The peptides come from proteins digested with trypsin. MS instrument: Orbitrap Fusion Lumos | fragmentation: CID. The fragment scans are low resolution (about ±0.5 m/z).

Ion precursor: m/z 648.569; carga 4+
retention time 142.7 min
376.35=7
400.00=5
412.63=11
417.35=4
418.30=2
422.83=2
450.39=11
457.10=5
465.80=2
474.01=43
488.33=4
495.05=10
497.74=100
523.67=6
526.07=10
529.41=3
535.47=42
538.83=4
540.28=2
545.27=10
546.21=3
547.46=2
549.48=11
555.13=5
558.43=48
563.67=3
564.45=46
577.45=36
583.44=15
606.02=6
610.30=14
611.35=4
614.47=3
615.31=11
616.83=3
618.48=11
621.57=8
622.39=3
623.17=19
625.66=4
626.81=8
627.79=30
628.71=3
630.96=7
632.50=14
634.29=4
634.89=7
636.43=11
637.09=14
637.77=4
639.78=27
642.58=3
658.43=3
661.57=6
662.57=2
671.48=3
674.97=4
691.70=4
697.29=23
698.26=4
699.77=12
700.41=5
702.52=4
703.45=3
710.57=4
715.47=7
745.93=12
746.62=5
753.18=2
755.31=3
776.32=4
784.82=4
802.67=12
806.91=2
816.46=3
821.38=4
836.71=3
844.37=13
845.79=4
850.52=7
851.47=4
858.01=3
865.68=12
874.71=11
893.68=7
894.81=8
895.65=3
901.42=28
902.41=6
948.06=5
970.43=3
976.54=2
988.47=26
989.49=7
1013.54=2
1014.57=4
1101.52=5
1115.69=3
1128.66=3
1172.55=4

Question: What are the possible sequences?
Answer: {"[+229.1629]-GIHGM[+15.9949]FPLHLAALSGFSDC[+57.0215]C[+57.0215]R": "99%"}

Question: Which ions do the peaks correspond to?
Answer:
| m/z | ion |
|---|---|
| 497.74 | b12(3+) |
| 564.45 | b14(3+) |
| 474.01 | b11(3+) |
| 535.47 | b13(3+) |
| 901.42 | y7 |
| 988.47 | y8 |
| 697.29 | y5 |
| 583.44 | b15(3+) |
| 610.30 | y4 |
| 632.50 | b16(3+) |
| 844.37 | y6 |
| 802.67 | b13(2+) |
| 745.93 | b12(2+) |
| 865.68 | b15-H2O(2+) |
| 618.48 | b9(2+) |
| 450.39 | b10(3+) |
| 874.71 | b15(2+) |
| 495.05 | y8(2+) |
| 989.49 | y8 iso1 |
| 902.41 | y7 iso1 |
| 1101.52 | y9 |
| 698.26 | y5 iso1 |
| 1172.55 | y10 |
| 611.35 | y4 iso1 |
| 674.97 | b10(2+) |
| 970.43 | y8-H2O |

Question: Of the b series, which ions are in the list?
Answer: b9, b10, b11, b12, b13, b14, b15 and b16.

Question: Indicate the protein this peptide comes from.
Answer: Serine/threonine-protein phosphatase 6 regulatory ankyrin repeat subunit A (ANKRD28, O15084), residues 369 to 389.

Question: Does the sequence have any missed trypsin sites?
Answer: No, none.

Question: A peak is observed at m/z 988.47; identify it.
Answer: The ion at m/z 988.47 is y8, corresponding to the last 8 residues (SGFSDCCR), charge 1+.